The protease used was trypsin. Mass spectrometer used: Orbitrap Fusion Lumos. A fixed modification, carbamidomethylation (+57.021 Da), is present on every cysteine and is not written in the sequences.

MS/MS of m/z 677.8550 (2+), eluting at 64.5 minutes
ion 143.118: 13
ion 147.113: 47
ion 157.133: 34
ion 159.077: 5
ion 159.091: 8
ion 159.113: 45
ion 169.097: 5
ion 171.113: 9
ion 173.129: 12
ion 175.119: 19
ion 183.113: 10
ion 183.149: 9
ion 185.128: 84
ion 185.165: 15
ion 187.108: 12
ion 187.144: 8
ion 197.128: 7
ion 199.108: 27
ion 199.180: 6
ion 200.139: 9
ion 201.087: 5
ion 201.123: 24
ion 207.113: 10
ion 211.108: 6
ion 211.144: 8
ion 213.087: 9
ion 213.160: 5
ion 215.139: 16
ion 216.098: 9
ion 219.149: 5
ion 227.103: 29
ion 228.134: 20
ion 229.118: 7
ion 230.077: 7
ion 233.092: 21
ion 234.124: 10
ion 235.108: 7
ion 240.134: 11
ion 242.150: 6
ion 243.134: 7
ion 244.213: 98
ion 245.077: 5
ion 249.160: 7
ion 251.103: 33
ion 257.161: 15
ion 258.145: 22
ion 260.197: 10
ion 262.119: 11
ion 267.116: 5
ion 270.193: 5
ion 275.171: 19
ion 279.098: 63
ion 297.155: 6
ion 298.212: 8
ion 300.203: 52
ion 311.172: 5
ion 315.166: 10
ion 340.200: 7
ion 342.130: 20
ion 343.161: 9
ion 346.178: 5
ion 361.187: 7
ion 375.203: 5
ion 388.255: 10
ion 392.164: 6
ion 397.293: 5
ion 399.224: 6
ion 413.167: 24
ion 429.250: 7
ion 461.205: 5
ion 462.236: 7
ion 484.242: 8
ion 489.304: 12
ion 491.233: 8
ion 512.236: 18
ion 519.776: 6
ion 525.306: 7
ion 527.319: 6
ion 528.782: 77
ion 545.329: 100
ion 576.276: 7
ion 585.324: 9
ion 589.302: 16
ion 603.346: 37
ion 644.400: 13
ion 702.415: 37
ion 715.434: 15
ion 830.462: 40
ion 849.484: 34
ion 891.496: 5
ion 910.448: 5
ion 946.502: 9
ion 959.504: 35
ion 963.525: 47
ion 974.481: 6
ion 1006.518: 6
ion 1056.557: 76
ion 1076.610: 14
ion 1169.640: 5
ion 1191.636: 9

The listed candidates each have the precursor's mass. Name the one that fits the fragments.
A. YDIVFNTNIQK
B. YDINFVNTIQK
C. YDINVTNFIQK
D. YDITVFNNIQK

Pick B, YDINFVNTIQK. Matching b and y ions: 8 for A, 11 for B, 8 for C and 7 for D.

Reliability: 99%
Identified fragments: 279.098 is b2 | 963.525 is y8 | 147.113 is y1 | 603.346 is y5 | 702.415 is y6 | 849.484 is y7 | 251.103 is a2 | 258.145 is y2-17 | 275.171 is y2 | 257.161 is y2-18 | 1076.610 is y9 | 489.304 is y4 | 388.255 is y3 | 315.166 is internal VNT | 343.161 is internal DIN | 1191.636 is y10 | 946.502 is y8-17 | 361.187 is internal NFV | 462.236 is internal FVNT | 297.155 is internal VNT-18 | 375.203 is internal INF
Another precursor seems to contribute: LALPEDAVPSTLK, charge 2, m/z 677.39; its peaks: 185.128 is b2 | 260.197 is y2 | 298.212 is b3 | 545.329 is y5 | 644.400 is y6 | 715.434 is y7 | 830.462 is y8 | 959.504 is y9 | 1056.557 is y10 | 1169.640 is y11